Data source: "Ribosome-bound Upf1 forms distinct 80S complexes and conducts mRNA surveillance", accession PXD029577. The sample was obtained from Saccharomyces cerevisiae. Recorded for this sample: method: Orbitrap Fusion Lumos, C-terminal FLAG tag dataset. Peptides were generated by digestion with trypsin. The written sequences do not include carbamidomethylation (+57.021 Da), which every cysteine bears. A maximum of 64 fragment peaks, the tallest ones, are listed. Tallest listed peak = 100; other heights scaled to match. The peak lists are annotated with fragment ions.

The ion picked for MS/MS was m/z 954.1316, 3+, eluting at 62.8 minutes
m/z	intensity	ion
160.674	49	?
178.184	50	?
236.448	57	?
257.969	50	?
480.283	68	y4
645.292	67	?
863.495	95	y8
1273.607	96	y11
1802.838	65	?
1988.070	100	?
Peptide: LSEEPNNISFASNAISCYLQAAGLYK
P(correct): 60%
Not ruled out: -